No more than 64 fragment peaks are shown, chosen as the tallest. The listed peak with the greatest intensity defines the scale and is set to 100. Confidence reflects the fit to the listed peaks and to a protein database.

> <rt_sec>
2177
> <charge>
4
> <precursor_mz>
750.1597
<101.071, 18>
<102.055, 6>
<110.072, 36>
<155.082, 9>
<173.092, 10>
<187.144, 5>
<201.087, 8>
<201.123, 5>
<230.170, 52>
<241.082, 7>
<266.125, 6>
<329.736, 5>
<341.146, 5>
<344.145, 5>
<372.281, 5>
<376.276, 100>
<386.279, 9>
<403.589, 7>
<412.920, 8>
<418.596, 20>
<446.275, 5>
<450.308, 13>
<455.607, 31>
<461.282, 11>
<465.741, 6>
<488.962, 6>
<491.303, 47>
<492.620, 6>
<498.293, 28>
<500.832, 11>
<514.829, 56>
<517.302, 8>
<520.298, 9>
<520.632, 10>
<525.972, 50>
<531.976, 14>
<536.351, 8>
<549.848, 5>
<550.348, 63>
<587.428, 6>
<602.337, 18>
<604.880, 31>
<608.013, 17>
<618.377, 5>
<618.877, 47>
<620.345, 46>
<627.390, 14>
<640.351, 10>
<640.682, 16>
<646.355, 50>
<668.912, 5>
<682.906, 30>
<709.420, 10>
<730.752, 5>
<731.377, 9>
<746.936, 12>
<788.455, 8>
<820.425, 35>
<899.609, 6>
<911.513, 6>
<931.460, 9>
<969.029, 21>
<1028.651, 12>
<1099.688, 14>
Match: [TMT6plex]-K[TMT6plex]ALQEAHQQTLDDLQAEEDK[TMT6plex], near certain
Intensity explained: 75% | Bonds covered: 16 of 19
Fragment annotation: 376.276 is y1+, 491.303 is y2+, 620.345 is y3+, 820.425 is y5+, 587.428 is b1+, 329.736 is b2++, 386.279 is b3++, 899.609 is b4+, 450.308 is b4++, 1028.651 is b5+, 514.829 is b5++, 1099.688 is b6+, 550.348 is b6++, 618.877 is b7++, 412.920 is b7+++, 682.906 is b8++, 455.607 is b8+++, 746.936 is b9++, 498.293 is b9+++, 531.976 is b10+++, 911.513 is b12++, 608.013 is b12+++, 969.029 is b13++, 646.355 is b13+++, 602.337 is y3-H2O+, 731.377 is y4-H2O+, 931.460 is y6-NH3+, 465.741 is y6-H2O++, 788.455 is b10-H2O++, 173.092 is int(EA-CO), 201.087 is int(EA), 266.125 is int(HQ), 344.145 is int(LDD), 101.071 is Q immonium, 102.055 is E immonium, 110.072 is H immonium, 230.170 is tag ion

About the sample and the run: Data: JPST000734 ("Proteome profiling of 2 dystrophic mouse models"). The sample originates from Mus musculus. The digest was prepared with trypsin. Fragmentation by HCD; spectra measured on Q Exactive.